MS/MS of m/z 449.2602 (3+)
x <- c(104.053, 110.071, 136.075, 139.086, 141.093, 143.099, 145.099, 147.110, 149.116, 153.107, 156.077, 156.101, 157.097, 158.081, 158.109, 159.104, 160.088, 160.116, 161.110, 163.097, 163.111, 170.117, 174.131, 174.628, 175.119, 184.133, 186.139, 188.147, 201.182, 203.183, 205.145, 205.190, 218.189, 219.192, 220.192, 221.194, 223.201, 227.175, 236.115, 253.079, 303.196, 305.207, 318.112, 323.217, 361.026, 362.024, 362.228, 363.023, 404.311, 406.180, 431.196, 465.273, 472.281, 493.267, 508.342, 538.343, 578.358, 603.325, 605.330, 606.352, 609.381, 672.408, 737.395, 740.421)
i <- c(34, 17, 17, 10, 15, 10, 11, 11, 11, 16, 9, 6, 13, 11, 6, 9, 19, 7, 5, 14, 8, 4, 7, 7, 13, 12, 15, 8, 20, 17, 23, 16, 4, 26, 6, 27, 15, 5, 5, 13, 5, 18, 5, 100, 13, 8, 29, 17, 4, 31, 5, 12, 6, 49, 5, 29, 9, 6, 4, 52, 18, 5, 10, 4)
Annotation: 538.343: y2, 609.381: y3, 740.421: y4, 362.228: b1, 493.267: b2, 606.352: b3, 737.395: b4, 465.273: a2, 578.358: a3, 104.053: immonium M, 305.207: intact tag
First choice: [+304.2054]-GMLMASK[+304.2054]
How sure: 95%
PTMs: an iTRAQ 8-plex tag on the N-terminus and an iTRAQ 8-plex tag on K7; Formula: C44[13C]14H104N14[15N]2O15S2; Precursor error: -9.7 ppm; Share of listed intensity explained: 28%; Cleavages seen: 5 of 6; Source protein: Sphingomyelin phosphodiesterase (C7M84_010763, A0A423T323); Residues: 152-158; Precursor neutral mass: 1344.759 Da; Termini: one end was not made by the enzyme; Order not fixed by the main ion series: S6-K7

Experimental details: This one is from Penaeus vannamei. Conditions of this sample: material: hepatopancreas; treatment: white spot syndrome virus infection; time: 12 h post infection. Peptides were produced with trypsin as the protease. What were the spectra measured on? Q Exactive HF.